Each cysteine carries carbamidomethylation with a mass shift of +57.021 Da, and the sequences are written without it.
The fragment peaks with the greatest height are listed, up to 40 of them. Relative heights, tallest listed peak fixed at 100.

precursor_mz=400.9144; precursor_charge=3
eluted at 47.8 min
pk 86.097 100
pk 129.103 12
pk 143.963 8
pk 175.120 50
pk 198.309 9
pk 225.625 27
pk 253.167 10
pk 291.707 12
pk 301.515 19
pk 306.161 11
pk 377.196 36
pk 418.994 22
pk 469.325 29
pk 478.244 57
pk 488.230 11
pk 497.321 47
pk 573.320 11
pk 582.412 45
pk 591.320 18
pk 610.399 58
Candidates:
1) IRVGALLTAMR (99%)
Modified residues: none; Monoisotopic mass: 1199.7172 Da; Backbone bonds with an ion: 6 of 10; Protein match: Adenosine deaminase (add, A0ABY6IAL5)
Labelled peaks: 86.097 imm L/I, 175.120 y1, 253.167 b2-NH3, 306.161 y2, 377.196 y3, 469.325 a5, 478.244 y4, 497.321 b5, 573.320 y5-H2O, 582.412 a6, 591.320 y5, 610.399 b6

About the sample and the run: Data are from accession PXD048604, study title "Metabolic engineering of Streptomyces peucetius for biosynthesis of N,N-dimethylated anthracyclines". Sample source (organism): Streptomyces peucetius subsp. caesius. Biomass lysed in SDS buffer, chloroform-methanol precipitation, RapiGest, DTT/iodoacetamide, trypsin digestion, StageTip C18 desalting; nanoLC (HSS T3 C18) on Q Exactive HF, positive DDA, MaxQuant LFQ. The protein sample was treated with trypsin for digestion. Recorded with HCD fragmentation (instrument: Q Exactive HF).